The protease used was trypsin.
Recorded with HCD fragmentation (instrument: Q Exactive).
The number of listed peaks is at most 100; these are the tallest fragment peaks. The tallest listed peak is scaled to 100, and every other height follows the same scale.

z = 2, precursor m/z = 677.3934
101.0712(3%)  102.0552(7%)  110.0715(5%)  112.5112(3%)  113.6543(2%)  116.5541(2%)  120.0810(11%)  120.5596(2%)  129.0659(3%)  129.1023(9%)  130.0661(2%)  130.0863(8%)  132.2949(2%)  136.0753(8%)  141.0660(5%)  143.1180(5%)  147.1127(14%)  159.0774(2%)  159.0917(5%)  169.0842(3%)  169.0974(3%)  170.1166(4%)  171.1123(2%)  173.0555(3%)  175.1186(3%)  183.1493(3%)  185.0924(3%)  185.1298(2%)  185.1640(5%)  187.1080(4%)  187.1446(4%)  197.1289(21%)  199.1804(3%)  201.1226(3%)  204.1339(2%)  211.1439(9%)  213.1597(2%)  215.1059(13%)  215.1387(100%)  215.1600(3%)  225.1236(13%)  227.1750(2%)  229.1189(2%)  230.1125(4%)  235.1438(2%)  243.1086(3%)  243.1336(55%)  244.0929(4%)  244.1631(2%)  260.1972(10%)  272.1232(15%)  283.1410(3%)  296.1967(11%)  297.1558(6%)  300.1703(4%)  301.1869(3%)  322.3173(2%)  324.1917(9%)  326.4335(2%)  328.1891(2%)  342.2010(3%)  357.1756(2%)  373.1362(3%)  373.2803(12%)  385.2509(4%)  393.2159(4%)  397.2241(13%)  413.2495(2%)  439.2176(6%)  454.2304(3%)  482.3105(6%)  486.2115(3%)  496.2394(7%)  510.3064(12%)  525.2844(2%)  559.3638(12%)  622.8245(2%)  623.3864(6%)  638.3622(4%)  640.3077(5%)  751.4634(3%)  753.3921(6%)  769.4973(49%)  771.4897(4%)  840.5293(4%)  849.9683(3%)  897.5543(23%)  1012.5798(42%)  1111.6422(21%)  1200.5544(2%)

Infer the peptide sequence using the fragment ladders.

For precursor m/z 677.3934 and charge 2+: neutral mass 1352.772 Da.

y series read C-terminus first; origin at water plus a proton (19.018):
y1 147.1127: +128.0949 = K
y2 260.1972: +113.0845 = L/I
y3 373.2803: +113.0831 = L/I
y4 559.3638: +186.0835 = W
y6 769.4973: +210.1335 = a gap (could be L/I + P, in either order)
y7 840.5293: +71.0320 = A
y8 897.5543: +57.0250 = G
y9 1012.5798: +115.0255 = D
y10 1111.6422: +99.0624 = V
Gap between the last y ion and the whole peptide (MH+): 242.14 = a gap (could be E + L/I, or K + N, in either order)

The b ladder begins at 1.007 (a proton) and is read from the N-terminus:
b2 243.1336: +242.1263 = a gap (could be E + L/I, or K + N, in either order)
b3 342.2010: +99.0674 = V

Combined: [242.1263]VDGA[210.1335]WLLK. These steps give only the mass of each gap. Mass does not tell L from I, so L stands for either.

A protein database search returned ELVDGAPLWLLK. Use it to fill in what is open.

EL accounts for the 242.1263 gap (calc. 242.127).
PL accounts for the 210.1335 gap (calc. 210.137).
Whole peptide: calculated 1352.770 Da, measured 1352.772.

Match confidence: high
Fragment matches:
147.1127 y1
260.1972 y2
373.2803 y3
559.3638 y4
769.4973 y6
385.2509 y6++
840.5293 y7
897.5543 y8
1012.5798 y9
1111.6422 y10
243.1336 b2
342.2010 b3
129.1023 y1-H2O
130.0863 y1-NH3
225.1236 b2-H2O
324.1917 b3-H2O
439.2176 b4-H2O
496.2394 b5-H2O
102.0552 a1
215.1387 a2
101.0712 internal-GA-CO
129.0659 internal-GA
169.0974 internal-AP
173.0555 internal-DG
183.1493 internal-PL-CO
185.1640 internal-LV-CO
199.1804 internal-LL-CO
211.1439 internal-PL
213.1597 internal-LV
227.1750 internal-LL
244.0929 internal-DGA
272.1232 internal-VDG
300.1703 internal-LW
328.1891 internal-LVD
397.2241 internal-PLW
510.3064 internal-PLWL
623.3864 internal-PLWLL
159.0917 W immonium